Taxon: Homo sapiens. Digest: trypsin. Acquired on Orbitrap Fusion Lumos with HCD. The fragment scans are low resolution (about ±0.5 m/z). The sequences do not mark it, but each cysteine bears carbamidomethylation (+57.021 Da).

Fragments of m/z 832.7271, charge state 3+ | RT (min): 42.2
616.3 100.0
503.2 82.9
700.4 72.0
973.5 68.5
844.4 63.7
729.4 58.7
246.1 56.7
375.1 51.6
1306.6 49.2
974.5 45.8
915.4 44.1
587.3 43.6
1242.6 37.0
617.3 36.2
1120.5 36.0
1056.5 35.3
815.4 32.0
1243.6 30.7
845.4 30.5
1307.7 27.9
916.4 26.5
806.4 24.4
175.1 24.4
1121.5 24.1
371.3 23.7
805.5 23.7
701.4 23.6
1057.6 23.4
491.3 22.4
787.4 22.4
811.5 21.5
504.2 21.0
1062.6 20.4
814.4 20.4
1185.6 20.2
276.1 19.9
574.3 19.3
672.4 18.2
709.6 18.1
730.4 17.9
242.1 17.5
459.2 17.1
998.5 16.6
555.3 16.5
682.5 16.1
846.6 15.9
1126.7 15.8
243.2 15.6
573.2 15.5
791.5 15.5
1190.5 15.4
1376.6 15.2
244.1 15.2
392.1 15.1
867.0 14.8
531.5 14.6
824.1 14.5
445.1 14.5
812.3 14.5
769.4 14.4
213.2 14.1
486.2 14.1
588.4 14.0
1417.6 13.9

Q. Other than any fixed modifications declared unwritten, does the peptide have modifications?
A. Yes. On the peptide: oxidation on M9 and oxidation on M13.

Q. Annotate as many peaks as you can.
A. 175.1: y1+; 242.1: b2+; 246.1: y2+; 371.3: b3+; 375.1: y3+; 486.2: y4-NH3+; 503.2: y4+; 504.2: y4+ 13C; 587.3: b5+; 588.4: b5+ 13C; 616.3: y5+; 617.3: y5+ 13C; 672.4: a6+; 700.4: b6+; 701.4: b6+ 13C; 729.4: y6+; 730.4: y6+ 13C; 769.4: b7-H2O+; 787.4: b7+; 791.5: y13++; 844.4: y7+; 845.4: y7+ 13C; 915.4: b8+; 916.4: b8+ 13C; 973.5: y8+; 974.5: y8+ 13C; 1062.6: b9+; 1120.5: y9+; 1121.5: y9+ 13C; 1190.5: b10+; 1306.6: y11+; 1307.7: y11+ 13C; 1376.6: b12+; 1417.6: y12-NH3+

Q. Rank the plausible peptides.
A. KLETDISQM[+15.9949]QGEM[+15.9949]EDILQEAR
Estimated probability: 0.99

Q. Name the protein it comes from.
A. Myosin-2 (MYH2, Q9UKX2), residues 1735 to 1755.

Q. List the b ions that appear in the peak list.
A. b2, b3, b5, b6, b7, b8, b9, b10 and b12.

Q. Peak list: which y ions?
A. y1, y2, y3, y4, y5, y6, y7, y8, y9, y11 and y13.

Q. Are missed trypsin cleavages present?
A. 1, namely after K1.